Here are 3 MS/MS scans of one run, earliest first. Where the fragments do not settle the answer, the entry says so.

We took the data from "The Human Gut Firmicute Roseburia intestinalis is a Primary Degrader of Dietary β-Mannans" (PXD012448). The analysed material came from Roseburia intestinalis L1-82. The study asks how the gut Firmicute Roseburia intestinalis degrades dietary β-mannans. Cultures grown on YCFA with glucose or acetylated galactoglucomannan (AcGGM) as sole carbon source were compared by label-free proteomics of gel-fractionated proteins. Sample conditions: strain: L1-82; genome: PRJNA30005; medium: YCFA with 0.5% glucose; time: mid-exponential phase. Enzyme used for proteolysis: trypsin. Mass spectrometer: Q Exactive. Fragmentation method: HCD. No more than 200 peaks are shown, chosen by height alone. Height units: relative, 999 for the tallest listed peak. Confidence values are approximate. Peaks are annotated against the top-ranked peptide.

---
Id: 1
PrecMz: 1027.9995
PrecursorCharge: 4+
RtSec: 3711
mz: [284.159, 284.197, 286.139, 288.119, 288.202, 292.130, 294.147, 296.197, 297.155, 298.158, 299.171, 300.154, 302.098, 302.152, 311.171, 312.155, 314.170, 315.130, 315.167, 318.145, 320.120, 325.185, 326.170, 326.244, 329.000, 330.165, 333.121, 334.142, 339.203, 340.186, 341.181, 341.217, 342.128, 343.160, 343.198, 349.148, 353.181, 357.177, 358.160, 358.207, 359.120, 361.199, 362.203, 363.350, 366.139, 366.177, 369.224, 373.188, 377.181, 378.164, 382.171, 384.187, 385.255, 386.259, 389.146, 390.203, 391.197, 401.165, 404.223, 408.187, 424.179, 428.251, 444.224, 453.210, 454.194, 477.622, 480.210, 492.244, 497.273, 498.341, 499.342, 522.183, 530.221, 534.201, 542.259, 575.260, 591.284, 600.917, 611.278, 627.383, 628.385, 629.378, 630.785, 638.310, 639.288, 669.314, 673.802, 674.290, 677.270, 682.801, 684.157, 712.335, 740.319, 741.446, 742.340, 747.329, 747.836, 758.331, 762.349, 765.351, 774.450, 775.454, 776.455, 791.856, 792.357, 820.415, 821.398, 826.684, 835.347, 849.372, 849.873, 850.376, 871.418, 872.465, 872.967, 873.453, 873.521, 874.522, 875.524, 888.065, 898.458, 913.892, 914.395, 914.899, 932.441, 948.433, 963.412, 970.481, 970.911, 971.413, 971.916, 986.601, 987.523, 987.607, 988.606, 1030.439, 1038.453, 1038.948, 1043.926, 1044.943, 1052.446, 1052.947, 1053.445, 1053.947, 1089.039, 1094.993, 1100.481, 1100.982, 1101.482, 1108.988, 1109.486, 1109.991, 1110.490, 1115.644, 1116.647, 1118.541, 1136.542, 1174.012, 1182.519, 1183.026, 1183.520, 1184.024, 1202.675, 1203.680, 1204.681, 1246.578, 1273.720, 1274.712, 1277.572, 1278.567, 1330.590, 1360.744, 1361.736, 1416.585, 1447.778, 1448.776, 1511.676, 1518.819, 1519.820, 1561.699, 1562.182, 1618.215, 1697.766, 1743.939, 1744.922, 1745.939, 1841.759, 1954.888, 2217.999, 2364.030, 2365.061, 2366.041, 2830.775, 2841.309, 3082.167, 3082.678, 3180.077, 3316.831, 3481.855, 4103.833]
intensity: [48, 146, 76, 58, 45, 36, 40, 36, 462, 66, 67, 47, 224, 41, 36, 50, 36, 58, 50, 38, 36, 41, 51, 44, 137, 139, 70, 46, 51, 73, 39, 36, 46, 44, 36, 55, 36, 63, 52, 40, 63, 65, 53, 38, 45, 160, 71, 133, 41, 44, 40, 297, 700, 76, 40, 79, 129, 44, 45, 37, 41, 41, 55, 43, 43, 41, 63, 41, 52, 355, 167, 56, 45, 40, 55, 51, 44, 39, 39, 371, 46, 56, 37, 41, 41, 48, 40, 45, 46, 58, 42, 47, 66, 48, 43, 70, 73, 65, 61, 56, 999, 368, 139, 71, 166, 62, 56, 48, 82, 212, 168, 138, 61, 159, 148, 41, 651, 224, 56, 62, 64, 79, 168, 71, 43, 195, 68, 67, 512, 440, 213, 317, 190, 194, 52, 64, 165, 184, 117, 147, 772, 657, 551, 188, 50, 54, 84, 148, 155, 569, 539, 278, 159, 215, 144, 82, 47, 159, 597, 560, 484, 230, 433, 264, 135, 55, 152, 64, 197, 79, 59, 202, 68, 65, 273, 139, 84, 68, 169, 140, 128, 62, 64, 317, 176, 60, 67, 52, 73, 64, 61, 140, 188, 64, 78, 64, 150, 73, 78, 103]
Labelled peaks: y3 +IPR = 385.26; y4 +L = 498.34; y5 +E = 627.38; y6 +F = 774.45; y7 +V = 873.52; y8 +L = 986.60; y9 +E = 1115.64; y10 +S = 1202.68; y11 +A = 1273.72; y12 +S = 1360.74; y13 +S = 1447.78; y14 +A = 1518.82; y16 +PQ = 1743.94; y16^2 = 872.47; b3 +TAC[+57.0215] = 333.12; b7 = 835.35; b8 +I = 948.43; b10^2 +SN = 575.26; b11 +Q = 1277.57; b11^2 = 639.29; b12^2 +S = 682.80; b13 +F = 1511.68; b14^2 +A = 791.86; b15^2 +D = 849.37; b16^2 +E = 913.89; b17^2 +N = 970.91; b18^2 +Y = 1052.45; b19^2 +I = 1108.99; b20 +F = 2364.03; b20^2 = 1182.52; b23^2 +PQA = 1330.59; b12-H2O^2 = 673.80; b12-NH3^2 = 674.29; b13-H2O^2 = 747.33; b18-NH3^2 = 1043.93; b19-NH3^2 = 1100.48; b20-NH3^2 = 1174.01; internal ASE = 288.12; internal PQA = 297.16; internal SEL-H2O = 312.16; internal ISN = 315.17; internal SEL = 330.17; internal FAD = 334.14; internal DEN = 359.12; internal IDH = 366.18; internal FPQ = 373.19; internal PQAS = 384.19; internal C[+57.0215]ID = 389.15; internal FEL = 390.20; internal NYI = 391.20; internal FPQA = 444.22; internal DENY = 522.18; internal PQASSA = 542.26; internal PQA M+1 = 298.16; y3 M+1 = 386.26; y4 M+1 = 499.34; y5 M+1 = 628.39; b13-H2O^2 M+1 = 747.84; y6 M+1 = 775.45; y6 M+2 = 776.46; b14^2 M+1 = 792.36; b15^2 M+1 = 849.87; b15^2 M+2 = 850.38; y16^2 M+1 = 872.97; y7 M+1 = 874.52; y7 M+2 = 875.52; b16^2 M+1 = 914.40; b16^2 M+2 = 914.90; b17^2 M+1 = 971.41; b17^2 M+2 = 971.92; y8 M+1 = 987.61; y8 M+2 = 988.61; b18^2 M+1 = 1052.95; b18^2 M+2 = 1053.45; b18^2 M+3 = 1053.95; b19-NH3^2 M+1 = 1100.98; b19-NH3^2 M+2 = 1101.48; b19^2 M+1 = 1109.49; b19^2 M+2 = 1109.99; b19^2 M+3 = 1110.49; y9 M+1 = 1116.65; b20^2 M+1 = 1183.03; b20^2 M+2 = 1183.52; b20^2 M+3 = 1184.02; y10 M+1 = 1203.68; y10 M+2 = 1204.68; y11 M+1 = 1274.71; b11 M+1 = 1278.57; y12 M+1 = 1361.74; y13 M+1 = 1448.78; y14 M+1 = 1519.82
Possible sequences:
* TAC[+57.0215]IDHHISNQSFADENYIFPQASSASELVFELIPR via the M+2 peak (prob. 0.99)
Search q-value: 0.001
Order not fixed by the main ion series: T1-C3, I4-H7, S9-N10, P21-Q22, I34-R36

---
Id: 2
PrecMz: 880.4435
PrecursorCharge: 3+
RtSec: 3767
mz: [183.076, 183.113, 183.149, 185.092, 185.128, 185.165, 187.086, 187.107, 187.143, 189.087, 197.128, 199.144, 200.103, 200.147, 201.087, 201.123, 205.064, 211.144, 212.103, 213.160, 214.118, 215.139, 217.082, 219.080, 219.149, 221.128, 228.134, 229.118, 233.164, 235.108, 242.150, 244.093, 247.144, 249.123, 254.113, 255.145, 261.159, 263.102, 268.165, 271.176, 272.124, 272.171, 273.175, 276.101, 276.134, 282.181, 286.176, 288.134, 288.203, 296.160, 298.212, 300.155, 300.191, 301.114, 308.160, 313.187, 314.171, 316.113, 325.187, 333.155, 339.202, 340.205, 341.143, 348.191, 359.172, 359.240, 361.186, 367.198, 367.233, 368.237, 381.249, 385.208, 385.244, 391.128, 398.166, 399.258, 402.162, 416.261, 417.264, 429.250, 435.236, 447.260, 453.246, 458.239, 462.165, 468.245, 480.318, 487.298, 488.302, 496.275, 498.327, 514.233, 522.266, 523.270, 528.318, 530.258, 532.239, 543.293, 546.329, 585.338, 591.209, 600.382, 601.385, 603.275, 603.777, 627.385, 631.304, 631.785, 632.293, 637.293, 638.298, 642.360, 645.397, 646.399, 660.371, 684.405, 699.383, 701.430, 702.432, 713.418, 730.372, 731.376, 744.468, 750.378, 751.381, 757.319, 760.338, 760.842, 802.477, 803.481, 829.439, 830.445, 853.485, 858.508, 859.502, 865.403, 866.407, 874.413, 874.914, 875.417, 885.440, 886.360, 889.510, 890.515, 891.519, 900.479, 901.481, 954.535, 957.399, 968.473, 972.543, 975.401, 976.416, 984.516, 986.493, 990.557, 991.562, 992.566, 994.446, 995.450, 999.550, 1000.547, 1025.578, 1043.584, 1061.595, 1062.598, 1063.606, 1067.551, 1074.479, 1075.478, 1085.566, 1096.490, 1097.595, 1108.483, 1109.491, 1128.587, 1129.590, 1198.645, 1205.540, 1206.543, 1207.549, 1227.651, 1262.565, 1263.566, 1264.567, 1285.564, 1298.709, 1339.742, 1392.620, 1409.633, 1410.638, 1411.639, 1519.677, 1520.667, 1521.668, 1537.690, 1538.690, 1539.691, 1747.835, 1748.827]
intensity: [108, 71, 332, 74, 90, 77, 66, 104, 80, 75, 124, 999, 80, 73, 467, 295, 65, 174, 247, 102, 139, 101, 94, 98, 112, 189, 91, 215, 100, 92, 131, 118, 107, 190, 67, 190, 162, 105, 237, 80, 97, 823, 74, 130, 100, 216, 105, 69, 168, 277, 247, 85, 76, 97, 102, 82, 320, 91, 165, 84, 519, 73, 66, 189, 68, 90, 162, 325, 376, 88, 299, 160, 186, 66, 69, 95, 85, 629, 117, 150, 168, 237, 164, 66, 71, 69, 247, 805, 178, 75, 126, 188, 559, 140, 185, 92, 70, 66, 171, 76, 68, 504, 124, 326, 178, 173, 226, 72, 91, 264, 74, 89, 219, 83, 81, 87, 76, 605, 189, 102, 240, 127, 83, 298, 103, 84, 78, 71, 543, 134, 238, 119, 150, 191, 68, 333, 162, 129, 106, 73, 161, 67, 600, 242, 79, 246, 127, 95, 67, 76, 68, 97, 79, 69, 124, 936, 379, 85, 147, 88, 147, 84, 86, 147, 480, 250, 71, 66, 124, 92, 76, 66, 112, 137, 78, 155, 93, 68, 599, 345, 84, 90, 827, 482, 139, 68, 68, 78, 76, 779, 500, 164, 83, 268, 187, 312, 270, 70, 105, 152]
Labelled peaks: y2 +PR = 272.17; y4 +EE = 530.26; y5 +T = 631.30; y6 +V = 730.37; y7 +V = 829.44; y8 +A = 900.48; y9 +V = 999.55; y10 +E = 1128.59; y11 +V = 1227.65; b2 +TF = 249.12; b10 = 1096.49; y2-NH3 = 255.15; b13-NH3 = 1392.62; a2 = 221.13; y2 M+1 = 273.18; y6 M+1 = 731.38; y7 M+1 = 830.45; y8 M+1 = 901.48; y9 M+1 = 1000.55; y10 M+1 = 1129.59
Possible sequences:
* TFLGYAAEENLEAVEVAVVTEEPR via the M+3 peak (prob. 0.55)
* TFLGYAAEEN[+0.9840]LEAVEVAVVTEEPR via the M+2 peak (prob. 0.35)
Deamidation and a 13C precursor both add about 1 Da.

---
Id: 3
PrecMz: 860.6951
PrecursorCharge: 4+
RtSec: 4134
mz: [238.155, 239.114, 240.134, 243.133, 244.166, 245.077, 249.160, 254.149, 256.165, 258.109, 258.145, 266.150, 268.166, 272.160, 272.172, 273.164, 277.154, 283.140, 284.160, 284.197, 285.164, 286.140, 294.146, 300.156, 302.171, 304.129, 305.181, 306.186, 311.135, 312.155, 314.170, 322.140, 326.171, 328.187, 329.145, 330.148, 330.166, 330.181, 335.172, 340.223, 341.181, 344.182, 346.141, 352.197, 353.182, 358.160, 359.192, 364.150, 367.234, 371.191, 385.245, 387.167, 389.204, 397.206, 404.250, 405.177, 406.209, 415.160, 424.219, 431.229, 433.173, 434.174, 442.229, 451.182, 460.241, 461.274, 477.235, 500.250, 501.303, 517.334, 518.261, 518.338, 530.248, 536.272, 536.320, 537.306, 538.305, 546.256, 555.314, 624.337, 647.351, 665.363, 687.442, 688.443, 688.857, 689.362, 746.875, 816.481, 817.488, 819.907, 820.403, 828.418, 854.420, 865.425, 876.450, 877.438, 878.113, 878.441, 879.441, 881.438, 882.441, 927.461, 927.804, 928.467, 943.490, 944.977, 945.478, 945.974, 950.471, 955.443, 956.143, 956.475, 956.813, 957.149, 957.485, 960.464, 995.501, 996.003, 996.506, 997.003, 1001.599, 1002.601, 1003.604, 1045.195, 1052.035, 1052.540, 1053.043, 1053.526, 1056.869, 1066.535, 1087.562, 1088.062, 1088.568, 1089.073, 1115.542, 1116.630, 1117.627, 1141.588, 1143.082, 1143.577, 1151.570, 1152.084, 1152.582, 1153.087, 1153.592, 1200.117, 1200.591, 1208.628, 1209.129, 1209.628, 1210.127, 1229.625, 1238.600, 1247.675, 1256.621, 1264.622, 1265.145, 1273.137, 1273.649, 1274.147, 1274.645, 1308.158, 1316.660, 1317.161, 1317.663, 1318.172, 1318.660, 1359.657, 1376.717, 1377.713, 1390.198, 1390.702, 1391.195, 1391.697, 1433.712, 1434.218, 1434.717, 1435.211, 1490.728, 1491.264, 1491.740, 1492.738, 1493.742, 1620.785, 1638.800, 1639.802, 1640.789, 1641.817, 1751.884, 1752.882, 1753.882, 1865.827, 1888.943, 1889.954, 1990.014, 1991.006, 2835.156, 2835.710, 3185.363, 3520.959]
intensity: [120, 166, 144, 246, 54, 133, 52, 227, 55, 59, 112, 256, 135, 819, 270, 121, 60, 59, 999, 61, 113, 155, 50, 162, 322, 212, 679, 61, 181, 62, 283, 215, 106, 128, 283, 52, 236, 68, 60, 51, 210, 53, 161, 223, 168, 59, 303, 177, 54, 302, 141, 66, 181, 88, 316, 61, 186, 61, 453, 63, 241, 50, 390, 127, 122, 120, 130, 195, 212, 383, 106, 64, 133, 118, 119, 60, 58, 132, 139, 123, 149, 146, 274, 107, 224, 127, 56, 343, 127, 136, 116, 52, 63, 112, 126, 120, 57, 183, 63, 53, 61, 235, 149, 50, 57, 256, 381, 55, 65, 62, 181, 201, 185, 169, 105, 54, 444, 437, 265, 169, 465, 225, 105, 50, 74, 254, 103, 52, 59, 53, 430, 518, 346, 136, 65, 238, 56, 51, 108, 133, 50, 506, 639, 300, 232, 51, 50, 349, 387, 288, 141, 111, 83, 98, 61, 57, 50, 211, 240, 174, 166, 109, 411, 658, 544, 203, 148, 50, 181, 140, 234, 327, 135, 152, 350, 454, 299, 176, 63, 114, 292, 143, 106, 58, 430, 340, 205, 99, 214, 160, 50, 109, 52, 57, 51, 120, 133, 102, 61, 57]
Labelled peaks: y3 +ASK = 305.18; y4 +V = 404.25; y5 +L = 517.33; y7 +GI = 687.44; y8 +E = 816.48; y10 +GK = 1001.60; y10^2 = 501.30; y11 +D = 1116.63; y12 +M = 1247.68; y12^2 = 624.34; y13 +E = 1376.72; y13^2 = 688.86; y14 +D = 1491.74; y15 +F = 1638.80; y15^2 = 819.91; y16 +I = 1751.88; y16^2 = 876.45; y17 +H = 1888.94; y17^2 = 944.98; y18 +T = 1990.01; y18^2 = 995.50; y19^2 +I = 1052.04; y20^2 +A = 1087.56; y21^2 +E = 1152.08; y22^2 +L = 1208.63; y23^2 +E = 1273.14; y24^2 +S = 1316.66; y24^3 = 878.11; y25^2 +F = 1390.20; y26^2 +S = 1433.71; y26^3 = 956.14; b3 +SAI = 272.16; b4 +S = 359.19; b5 +T = 460.24; y15-H2O = 1620.79; y21-H2O^2 = 1143.08; y22-NH3^2 = 1200.12; y23-NH3^2 = 1264.62; y24-NH3^2 = 1308.16; b3-H2O = 254.15; b4-H2O = 341.18; b5-H2O = 442.23; b6-H2O = 555.31; a3 = 244.17; internal TH = 239.11; internal KE-H2O = 240.13; internal EL = 243.13; internal DE = 245.08; internal KE = 258.15; internal IST-H2O = 284.16; internal GIL = 284.20; internal EGI = 300.16; internal IST = 302.17; internal SFS-H2O = 304.13; internal SEL-H2O = 312.16; internal LEA = 314.17; internal SFS = 322.14; internal SEL = 330.17; internal FSE-H2O = 346.14; internal ITH = 352.20; internal FSE = 364.15; internal STLS = 389.20; internal SFSE = 451.18; internal FSEL = 477.24; b3 M+1 = 273.16; internal IST-H2O M+1 = 285.16; y3 M+1 = 306.19; y5 M+1 = 518.34; y7 M+1 = 688.44; y13^2 M+1 = 689.36; y8 M+1 = 817.49; y15^2 M+1 = 820.40; y24^3 M+1 = 878.44; y17^2 M+1 = 945.48; y17^2 M+2 = 945.97; y26^3 M+1 = 956.48; y26^3 M+2 = 956.81; y26^3 M+3 = 957.15; y18^2 M+1 = 996.00; y18^2 M+2 = 996.51; y18^2 M+3 = 997.00; y10 M+1 = 1002.60; y10 M+2 = 1003.60; y19^2 M+1 = 1052.54; y19^2 M+2 = 1053.04; y20^2 M+1 = 1088.06; y20^2 M+2 = 1088.57; y20^2 M+3 = 1089.07; y11 M+1 = 1117.63; y21-H2O^2 M+1 = 1143.58; y21^2 M+1 = 1152.58; y21^2 M+2 = 1153.09; y21^2 M+3 = 1153.59; y22^2 M+1 = 1209.13; y22^2 M+2 = 1209.63; y22^2 M+3 = 1210.13; y23^2 M+1 = 1273.65; y23^2 M+2 = 1274.15; y23^2 M+3 = 1274.65; y24^2 M+1 = 1317.16; y24^2 M+2 = 1317.66; y24^2 M+3 = 1318.17; y13 M+1 = 1377.71; y25^2 M+1 = 1390.70; y25^2 M+2 = 1391.20; y25^2 M+3 = 1391.70; y26^2 M+1 = 1434.22; y26^2 M+2 = 1434.72; y26^2 M+3 = 1435.21; y14 M+1 = 1492.74; y14 M+2 = 1493.74; y15 M+1 = 1639.80; y16 M+1 = 1752.88; y16 M+2 = 1753.88; y17 M+1 = 1889.95; y18 M+1 = 1991.01
Possible sequences:
* SAISTLSFSELEAITHIFDEMDGKEGILVASK via the M+1 peak (prob. 0.99)
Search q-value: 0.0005
Protein match: Global transcriptional regulator CodY (codY, C7GBW9)
Location: 171-202
Protein's organism: Roseburia intestinalis
Order not fixed by the main ion series: S1-I3, G23-K24, G26-I27, A30-K32